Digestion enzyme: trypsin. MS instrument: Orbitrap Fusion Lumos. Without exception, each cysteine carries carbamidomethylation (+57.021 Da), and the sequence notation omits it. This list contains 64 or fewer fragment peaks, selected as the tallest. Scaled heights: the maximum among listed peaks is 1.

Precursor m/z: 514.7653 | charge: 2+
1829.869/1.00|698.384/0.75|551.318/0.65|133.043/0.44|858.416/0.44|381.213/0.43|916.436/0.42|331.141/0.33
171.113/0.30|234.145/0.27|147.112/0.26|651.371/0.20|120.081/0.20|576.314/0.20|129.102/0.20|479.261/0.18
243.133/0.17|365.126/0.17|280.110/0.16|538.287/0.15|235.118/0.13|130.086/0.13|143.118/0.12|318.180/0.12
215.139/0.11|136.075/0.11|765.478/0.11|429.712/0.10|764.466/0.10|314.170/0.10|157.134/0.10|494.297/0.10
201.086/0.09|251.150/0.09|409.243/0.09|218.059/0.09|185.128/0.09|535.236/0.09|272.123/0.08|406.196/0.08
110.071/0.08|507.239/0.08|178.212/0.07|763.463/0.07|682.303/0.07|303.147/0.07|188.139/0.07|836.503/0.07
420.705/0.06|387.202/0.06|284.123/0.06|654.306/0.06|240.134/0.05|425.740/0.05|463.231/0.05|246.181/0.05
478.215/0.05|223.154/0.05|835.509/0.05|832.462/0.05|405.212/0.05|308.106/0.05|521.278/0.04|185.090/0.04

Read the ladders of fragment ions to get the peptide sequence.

The precursor m/z of 514.7653 at charge 2+ translates to a neutral mass of 1027.516 Da.

Starting from water plus a proton (19.018), the y series reads from the C-terminus:
y1 147.112: +128.094 = K
y2 234.145: +87.033 = S
y3 381.213: +147.068 = F
y4 494.297: +113.084 = L/I
y5 551.318: +57.021 = G
y6 698.384: +147.066 = F
y7 858.416: +160.032 = C(+57.02)
Step from the final y ion to the whole peptide (MH+): 170.11 = possibly A + V, or G + L/I

In the b series, reading runs from the N-terminus and begins at a proton (1.007):
b2 171.113: +170.106 = possibly A + V, or G + L/I
b3 331.141: +160.028 = C(+57.02)
b4 478.215: +147.074 = F
b5 535.236: +57.021 = G

The steps fix (170.106 Da)CFGLFSK, where a mass stands for residues that they leave open. Read L as L or I.

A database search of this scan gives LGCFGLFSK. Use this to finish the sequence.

Gap 170.106 -> LG (170.106)
The whole peptide comes to 1027.516 Da, against 1027.516 measured.

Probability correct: 85%
Alternative assignments: IGCFGLFSK (prob. 10%)
Ions assigned (first sequence): 120.081 = immonium F | 129.102 = y1-H2O | 130.086 = y1-NH3 | 133.043 = immonium C(cam) | 143.118 = a2 | 147.112 = y1 | 171.113 = b2 | 218.059 = internal GC | 234.145 = y2 | 280.110 = internal CF-CO | 303.147 = a3 | 308.106 = internal CF | 318.180 = internal FGL | 331.141 = b3 | 365.126 = internal GCF | 381.213 = y3 | 405.212 = internal GLFS | 420.705 = y7-H2O(2+) | 429.712 = y7(2+) | 478.215 = b4 | 494.297 = y4 | 507.239 = a5 | 535.236 = b5 | 551.318 = y5 | 698.384 = y6 | 858.416 = y7